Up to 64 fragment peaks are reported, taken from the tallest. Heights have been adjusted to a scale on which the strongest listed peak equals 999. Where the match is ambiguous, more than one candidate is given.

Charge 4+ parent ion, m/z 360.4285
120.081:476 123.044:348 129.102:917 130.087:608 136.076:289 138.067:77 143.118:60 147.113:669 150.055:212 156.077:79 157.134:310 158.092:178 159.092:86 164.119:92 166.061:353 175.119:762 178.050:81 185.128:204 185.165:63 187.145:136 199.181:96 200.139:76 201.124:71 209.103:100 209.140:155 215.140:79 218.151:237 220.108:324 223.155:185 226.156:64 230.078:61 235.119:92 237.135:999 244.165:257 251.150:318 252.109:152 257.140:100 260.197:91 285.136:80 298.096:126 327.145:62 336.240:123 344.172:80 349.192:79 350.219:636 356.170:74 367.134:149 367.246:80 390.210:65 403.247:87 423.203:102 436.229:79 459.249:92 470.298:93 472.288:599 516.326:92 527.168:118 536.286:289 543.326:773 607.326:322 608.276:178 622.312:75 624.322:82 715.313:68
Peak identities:
y1 +K: 147.113
y2 +A: 218.151
y3 +M: 349.192
b2 +VH: 237.135
b3 +L: 350.219
y1-H2O: 129.102
y1-NH3: 130.087
y2-H2O: 200.139
y2-NH3: 201.124
a2: 209.140
precursor-NH3⁴⁺: 356.170
int HND: 367.134
int C[Carbamidomethyl]HND: 527.168
Possible identities:
1) VHLITC[Carbamidomethyl]HNDMAK (prob. 99%)
Mods: carbamidomethylation on C6
Molecular formula: C60H99N19O18S2
Theoretical neutral mass: 1437.6857 Da
Precursor error: -0.6 ppm
Explained intensity: 34%
Cleavages seen: 5 of 11
Protein match: Cell division protein FtsA (ftsA, B4F107)
Order not fixed by the main ion series: V1-H2, I4-D9

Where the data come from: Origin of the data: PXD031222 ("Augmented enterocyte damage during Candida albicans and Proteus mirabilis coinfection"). Species in the dataset: Candida albicans and Proteus mirabilis HI4320. Recorded for this sample: strain: HI4320; medium: KBM cell culture medium; treatment: none (unconditioned medium); time: 5 h. Proteolytic enzyme: trypsin. Spectra from Q Exactive HF.